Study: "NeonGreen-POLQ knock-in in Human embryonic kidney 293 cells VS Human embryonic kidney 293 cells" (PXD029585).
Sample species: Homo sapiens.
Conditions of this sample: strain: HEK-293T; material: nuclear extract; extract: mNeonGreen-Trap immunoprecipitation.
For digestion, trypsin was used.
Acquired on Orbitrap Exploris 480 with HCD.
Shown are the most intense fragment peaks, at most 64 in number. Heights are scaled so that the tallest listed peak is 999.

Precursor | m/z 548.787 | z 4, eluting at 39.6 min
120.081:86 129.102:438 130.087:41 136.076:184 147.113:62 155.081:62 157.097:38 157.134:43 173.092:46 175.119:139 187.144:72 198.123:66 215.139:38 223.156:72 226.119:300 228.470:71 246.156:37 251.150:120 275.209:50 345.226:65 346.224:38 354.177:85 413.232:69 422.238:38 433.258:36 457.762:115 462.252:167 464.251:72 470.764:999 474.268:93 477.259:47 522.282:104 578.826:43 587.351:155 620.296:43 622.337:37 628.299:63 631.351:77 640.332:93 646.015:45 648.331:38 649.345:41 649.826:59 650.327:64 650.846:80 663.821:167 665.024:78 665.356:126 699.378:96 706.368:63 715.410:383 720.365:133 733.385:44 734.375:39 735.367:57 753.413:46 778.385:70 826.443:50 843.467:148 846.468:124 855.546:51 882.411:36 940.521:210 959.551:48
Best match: RPEGMHREVYALLYSDKK - 90%
PTMs: none
Molecular formula: C97H154N28O28S
Calculated monoisotopic mass: 2191.1208 Da
Share of listed intensity explained: 20%
Source protein: DNA methyltransferase 1-associated protein 1 (DMAP1, Q9NPF5)
Residues: 49-66
Residues the ladder does not order: R1-Y10, S15-D16
Fragment ions: y1-H2O (129.102) | imm. Y (136.076) | b11++ (663.821) | b12++ (720.365) | y5 (640.332) | b10++ (628.299) | y1 (147.113) | y2 (275.209) | y4 (477.259) | y6 (753.413) | y1-NH3 (130.087)
Apparently also in the isolation window: GVPQQIEVAR [z=2] - b2 (157.097) | y1 (175.119) | y2 (246.156) | y3 (345.226) | y4 (474.268) | y5 (587.351) | y6 (715.410) | y7 (843.467) | y8 (940.521)